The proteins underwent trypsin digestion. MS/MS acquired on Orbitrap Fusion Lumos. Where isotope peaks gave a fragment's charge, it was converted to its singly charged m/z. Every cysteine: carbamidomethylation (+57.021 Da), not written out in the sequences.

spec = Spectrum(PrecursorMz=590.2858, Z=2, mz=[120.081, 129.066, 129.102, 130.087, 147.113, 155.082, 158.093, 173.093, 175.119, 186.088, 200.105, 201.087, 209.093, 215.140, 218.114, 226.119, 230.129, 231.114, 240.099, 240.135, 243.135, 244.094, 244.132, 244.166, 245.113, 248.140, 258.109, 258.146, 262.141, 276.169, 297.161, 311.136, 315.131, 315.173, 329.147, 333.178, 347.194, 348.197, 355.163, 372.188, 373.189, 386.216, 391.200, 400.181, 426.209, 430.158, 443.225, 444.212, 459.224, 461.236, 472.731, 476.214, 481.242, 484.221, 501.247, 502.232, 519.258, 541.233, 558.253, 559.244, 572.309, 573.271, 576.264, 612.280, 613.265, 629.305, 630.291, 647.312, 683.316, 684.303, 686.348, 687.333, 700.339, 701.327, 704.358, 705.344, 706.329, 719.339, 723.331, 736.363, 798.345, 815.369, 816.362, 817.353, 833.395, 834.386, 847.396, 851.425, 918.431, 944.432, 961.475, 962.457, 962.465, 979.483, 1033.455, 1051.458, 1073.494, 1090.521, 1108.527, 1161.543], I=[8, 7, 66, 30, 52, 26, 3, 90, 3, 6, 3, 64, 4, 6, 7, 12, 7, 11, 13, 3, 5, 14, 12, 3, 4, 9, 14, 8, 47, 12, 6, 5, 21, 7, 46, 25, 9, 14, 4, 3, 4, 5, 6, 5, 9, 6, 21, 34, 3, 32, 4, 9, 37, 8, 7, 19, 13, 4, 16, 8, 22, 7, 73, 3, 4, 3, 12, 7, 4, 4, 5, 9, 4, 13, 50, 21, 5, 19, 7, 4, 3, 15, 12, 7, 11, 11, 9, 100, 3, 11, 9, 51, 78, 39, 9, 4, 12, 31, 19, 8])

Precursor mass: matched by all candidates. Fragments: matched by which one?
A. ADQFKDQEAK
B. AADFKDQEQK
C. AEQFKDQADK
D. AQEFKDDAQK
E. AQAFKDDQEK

C fits best. b and y ion matches: 6 for A, 6 for B, 16 for C, 12 for D and 4 for E.

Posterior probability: 0.99
Identified fragments: 120.081 Imm-F; 129.102 y1-H2O; 130.087 y1-NH3; 147.113 y1; 173.093 a2; 200.105 internal QA; 201.087 b2; 240.099 internal EQ-H2O; 244.094 internal DQ; 244.132 y2-H2O; 245.113 y2-NH3; 258.109 internal EQ; 262.141 y2; 276.169 internal FK; 311.136 b3-H2O; 315.131 internal DQA; 329.147 b3; 333.178 y3; 372.188 internal KDQ; 391.200 internal FKD; 430.158 internal DQAD; 443.225 y4-H2O; 444.212 y4-NH3; 461.236 y4; 476.214 b4; 481.242 y8-H2O(2+); 519.258 internal QFKD; 558.253 y5-H2O; 576.264 y5; 686.348 y6-H2O; 687.333 y6-NH3; 701.327 b6-H2O; 704.358 y6; 719.339 b6; 847.396 b7; 851.425 y7; 918.431 b8; 961.475 y8-H2O; 962.457 y8-NH3; 979.483 y8; 1033.455 b9; 1090.521 y9-H2O; 1108.527 y9